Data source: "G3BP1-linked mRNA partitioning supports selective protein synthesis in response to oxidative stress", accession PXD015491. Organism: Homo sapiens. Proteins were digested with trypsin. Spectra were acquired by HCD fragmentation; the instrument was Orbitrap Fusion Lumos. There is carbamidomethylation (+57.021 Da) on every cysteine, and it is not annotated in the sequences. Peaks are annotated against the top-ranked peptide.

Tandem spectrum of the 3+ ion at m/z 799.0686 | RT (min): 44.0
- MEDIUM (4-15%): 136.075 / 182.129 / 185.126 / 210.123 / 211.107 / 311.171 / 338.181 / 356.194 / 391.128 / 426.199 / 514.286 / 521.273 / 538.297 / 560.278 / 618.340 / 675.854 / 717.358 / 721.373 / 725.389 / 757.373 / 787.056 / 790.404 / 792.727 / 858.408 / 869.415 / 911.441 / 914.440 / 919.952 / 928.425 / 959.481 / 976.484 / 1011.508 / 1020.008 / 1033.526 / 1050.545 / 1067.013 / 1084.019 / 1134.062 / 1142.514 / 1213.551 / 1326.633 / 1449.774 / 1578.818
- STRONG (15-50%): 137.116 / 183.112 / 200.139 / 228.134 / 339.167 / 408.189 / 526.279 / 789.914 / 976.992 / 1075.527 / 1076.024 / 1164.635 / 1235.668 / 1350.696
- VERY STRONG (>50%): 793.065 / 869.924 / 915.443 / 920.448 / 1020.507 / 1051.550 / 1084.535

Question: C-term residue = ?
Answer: It is arginine (R).

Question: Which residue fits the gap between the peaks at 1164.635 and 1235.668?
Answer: They sit 71.033 apart, and that matches alanine (A) (residue mass 71.037).

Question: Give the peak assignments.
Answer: y1 +R[+10.0083] = 185.126, y4 +SLE = 514.286, y6 +NE = 757.373, y8 +GT = 915.443, y9 +K[+8.0142] = 1051.550, y9(2+) = 526.279, y10 +L = 1164.635, y11 +A = 1235.668, y11(2+) = 618.340, y12 +D = 1350.696, y12(2+) = 675.854, y13 +V = 1449.774, y13(2+) = 725.389, y14 +E = 1578.818, y14(2+) = 789.914, y15(2+) +C = 869.924, y16(2+) +T = 920.448, y17(2+) +L = 976.992, y18(2+) +S = 1020.507, y19(2+) +Q = 1084.535, y20(2+) +V = 1134.062, b2 +QV = 228.134, b3 +Q = 356.194, y16-H2O(2+) = 911.441, y18-H2O(2+) = 1011.508, y19-H2O(2+) = 1075.527, y19-NH3(2+) = 1076.024, b2-H2O = 210.123, b2-NH3 = 211.107, b3-H2O = 338.181, b3-NH3 = 339.167, b4-NH3 = 426.199, b5-H2O = 538.297, b8-H2O = 928.425, b10-H2O = 1142.514, b11-H2O = 1213.551, b12-H2O = 1326.633, a2 = 200.139, precursor-H2O(3+) = 793.065, internal TCE = 391.128

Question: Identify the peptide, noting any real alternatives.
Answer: QVQSLTCEVDALK[+8.0142]GTNESLER[+10.0083]
ID confidence: very high

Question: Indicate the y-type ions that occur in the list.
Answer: y1, y4, y6, y8, y9, y10, y11, y12, y13, y14, y15, y16, y17, y18, y19 and y20.

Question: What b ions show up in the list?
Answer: b2 and b3.